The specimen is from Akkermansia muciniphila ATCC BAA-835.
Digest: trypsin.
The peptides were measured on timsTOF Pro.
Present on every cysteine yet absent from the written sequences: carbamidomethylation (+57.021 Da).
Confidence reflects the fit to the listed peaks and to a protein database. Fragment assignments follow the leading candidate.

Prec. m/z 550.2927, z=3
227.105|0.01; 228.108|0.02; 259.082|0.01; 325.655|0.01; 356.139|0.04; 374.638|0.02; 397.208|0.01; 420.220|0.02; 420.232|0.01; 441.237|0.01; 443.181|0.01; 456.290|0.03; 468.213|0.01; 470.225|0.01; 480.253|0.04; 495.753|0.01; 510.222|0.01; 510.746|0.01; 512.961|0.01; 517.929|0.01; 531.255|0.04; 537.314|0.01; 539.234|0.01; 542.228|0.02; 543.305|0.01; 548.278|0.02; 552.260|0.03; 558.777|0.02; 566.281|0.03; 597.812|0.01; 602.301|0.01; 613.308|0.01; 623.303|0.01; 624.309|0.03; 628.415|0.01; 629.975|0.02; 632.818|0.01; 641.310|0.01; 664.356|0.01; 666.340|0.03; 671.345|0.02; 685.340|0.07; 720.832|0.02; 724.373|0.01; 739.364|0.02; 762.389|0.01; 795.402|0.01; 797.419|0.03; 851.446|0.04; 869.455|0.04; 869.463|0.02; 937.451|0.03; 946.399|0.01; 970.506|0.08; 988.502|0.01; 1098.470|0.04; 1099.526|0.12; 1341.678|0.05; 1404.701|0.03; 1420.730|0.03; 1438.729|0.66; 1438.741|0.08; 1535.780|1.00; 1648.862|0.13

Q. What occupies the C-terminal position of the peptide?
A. Lysine, i.e. K.

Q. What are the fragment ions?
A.
m/z 420.220: y3 +SWK
m/z 548.278: y4 +Q
m/z 685.340: y5 +H
m/z 869.463: y7 +AL
m/z 970.506: y8 +T
m/z 1341.678: y11 +EEI
m/z 671.345: y11^2
m/z 1438.729: y12 +P
m/z 1535.780: y13 +P
m/z 566.281: b5
m/z 851.446: b8 +ITA
m/z 531.255: y4-NH3
m/z 597.812: y10-H2O^2
m/z 1420.730: y12-H2O
m/z 1648.862: precursor
m/z 539.234: internal-HQSW
m/z 641.310: internal-PEEITA

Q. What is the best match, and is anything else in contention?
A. LPPEEITALHQSWK
Confidence: very high, 99%
Not ruled out: none close

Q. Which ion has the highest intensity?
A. m/z 1535.780 is due to y13, that is, the last 13 residues (PPEEITALHQSWK), charge 1+.

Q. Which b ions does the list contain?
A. b5 and b8.

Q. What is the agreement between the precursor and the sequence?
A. Computed m/z 550.2946, giving -3.5 ppm error.